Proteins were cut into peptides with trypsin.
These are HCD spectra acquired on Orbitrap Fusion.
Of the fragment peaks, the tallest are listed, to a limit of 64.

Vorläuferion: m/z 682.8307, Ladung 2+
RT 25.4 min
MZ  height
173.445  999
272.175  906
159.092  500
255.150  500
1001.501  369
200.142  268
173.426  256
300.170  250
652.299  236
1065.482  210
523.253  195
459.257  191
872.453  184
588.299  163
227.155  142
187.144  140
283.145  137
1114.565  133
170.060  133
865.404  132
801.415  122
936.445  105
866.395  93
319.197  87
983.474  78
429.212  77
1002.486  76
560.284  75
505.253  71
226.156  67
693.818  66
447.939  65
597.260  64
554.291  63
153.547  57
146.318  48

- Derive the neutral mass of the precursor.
  That works out to 1363.647 Da: (m/z − 1.00728) × 2.

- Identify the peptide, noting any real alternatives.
  WLEANVEGM[+15.9949]TAK
Confidence: secure, 99%

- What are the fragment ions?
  [(319.20, "y3"), (523.25, "y5"), (652.30, "y6"), (865.40, "y8"), (936.45, "y9"), (1065.48, "y10"), (300.17, "b2"), (429.21, "b3"), (459.26, "y5-CH4SO"), (588.30, "y6-CH4SO"), (1114.57, "y11-CH4SO"), (597.26, "b5-NH3"), (272.18, "a2"), (159.09, "imm W")]

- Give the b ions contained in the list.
  b2 and b3.

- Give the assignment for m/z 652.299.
  For m/z 652.299, the assignment is y6: the last 6 residues (EGMTAK), charge 1+.

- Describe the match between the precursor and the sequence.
  By calculation the m/z is 682.8294, which means an error of +1.9 ppm.